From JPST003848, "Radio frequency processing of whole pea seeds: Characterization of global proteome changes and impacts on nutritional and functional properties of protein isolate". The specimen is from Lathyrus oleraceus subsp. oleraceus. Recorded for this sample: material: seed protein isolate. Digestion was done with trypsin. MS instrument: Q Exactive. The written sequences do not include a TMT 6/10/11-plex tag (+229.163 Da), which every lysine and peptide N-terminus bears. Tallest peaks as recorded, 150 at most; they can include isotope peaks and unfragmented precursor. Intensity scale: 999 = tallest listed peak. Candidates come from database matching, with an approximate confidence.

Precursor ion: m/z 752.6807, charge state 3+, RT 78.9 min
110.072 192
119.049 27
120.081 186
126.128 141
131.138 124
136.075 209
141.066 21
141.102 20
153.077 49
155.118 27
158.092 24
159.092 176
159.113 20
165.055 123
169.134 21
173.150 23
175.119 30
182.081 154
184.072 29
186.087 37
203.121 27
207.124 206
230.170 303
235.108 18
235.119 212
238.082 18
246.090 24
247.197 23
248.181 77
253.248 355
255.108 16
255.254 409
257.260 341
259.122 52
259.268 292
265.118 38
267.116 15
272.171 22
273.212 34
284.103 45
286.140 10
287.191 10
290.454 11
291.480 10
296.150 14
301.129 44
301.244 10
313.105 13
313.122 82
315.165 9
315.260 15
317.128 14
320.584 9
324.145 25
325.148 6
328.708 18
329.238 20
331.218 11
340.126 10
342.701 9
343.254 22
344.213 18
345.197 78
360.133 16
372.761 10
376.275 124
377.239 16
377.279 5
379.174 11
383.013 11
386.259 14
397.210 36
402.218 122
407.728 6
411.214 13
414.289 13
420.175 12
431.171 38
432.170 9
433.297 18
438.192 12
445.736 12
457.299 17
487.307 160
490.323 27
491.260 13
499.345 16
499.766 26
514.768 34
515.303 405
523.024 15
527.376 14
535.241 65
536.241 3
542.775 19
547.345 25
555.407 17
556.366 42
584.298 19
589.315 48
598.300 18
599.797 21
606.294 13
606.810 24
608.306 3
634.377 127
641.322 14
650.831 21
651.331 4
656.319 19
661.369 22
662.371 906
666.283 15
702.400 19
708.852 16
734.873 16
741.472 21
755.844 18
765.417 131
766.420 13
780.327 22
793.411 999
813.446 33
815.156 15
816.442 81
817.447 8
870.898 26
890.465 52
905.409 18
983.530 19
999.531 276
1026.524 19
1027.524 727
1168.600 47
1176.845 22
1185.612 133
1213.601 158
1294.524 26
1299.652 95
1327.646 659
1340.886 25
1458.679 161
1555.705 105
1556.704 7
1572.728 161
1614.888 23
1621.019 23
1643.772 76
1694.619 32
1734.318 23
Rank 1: DGIFMPHWNMNANSVMY
Chance of being right: 99%
Intensity explained: 69%; Bond coverage: 14 of 16; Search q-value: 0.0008; Species: Pisum sativum; Neutral mass: 2255.020 Da; Peptide ends: one end was not made by the enzyme; Stretches of unproven order: N13-V15
Fragment assignments:
imm. H 110.072
imm. F 120.081
tag reporter 126.128
tag reporter 131.138
imm. Y 136.075
int NA-CO 158.092
imm. W 159.092
y1 182.081
int NA 186.087
int PH-CO 207.124
intact tag 230.170
int PH 235.119
int NM 246.090
int HW-CO 296.150
int WN 301.129
y2 313.122
int MNA 317.128
int HW 324.145
int HW 13C 325.148
b1 345.197
int NMN 360.133
b2 402.218
int NMNA 431.171
int WNM 432.170
int HWN 438.192
a3 487.307
b3 515.303
int PHWN 535.241
int PHWN 13C 536.241
b8-H2O²⁺ 598.300
a4 634.377
b4 662.371
int PHWNM 666.283
a5 765.417
a5 13C 766.420
y7-H2O 780.327
b5 793.411
b13-NH3²⁺ 870.898
b6 890.465
a7 999.531
b7 1027.524
a8 1185.612
b8 1213.601
a9 1299.652
b9 1327.646
b10 1458.679
b11-NH3 1555.705
b11-NH3 13C 1556.704
b11 1572.728
b12 1643.772